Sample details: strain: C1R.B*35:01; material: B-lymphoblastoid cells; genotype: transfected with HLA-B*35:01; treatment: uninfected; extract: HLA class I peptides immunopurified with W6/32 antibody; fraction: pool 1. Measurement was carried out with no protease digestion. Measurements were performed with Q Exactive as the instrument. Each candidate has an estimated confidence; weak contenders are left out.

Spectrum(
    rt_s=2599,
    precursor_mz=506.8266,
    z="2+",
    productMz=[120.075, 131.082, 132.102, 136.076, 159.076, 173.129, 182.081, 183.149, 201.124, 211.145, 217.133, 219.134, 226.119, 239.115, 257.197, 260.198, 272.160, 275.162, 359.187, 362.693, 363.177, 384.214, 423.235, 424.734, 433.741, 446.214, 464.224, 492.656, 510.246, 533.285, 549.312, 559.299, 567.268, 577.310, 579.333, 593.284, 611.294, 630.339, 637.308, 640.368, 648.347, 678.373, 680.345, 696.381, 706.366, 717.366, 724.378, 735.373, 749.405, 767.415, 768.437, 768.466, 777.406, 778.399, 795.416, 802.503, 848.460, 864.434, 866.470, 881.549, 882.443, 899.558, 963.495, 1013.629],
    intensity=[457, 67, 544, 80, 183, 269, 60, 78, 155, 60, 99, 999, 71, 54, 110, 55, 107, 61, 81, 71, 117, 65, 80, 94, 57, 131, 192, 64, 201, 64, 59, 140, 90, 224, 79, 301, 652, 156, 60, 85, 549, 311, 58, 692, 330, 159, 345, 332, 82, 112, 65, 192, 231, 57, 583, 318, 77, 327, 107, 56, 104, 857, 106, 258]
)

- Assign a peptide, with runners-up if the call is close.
  LPSDVKLKL (prob. 98%)

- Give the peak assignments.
  y1 at 132.102 | a2 at 183.149 | b2 at 211.145 | y2 at 260.198 | b6 at 640.368 | y7 at 802.503 | b8 at 881.549 | y8 at 899.558
Probable co-eluting peptide: FPQHTIASL (2+), giving y2 at 219.134 | b4 at 510.246 | b5 at 611.294 | b6 at 724.378 | b7 at 795.416 | y8 at 866.470 | b8 at 882.443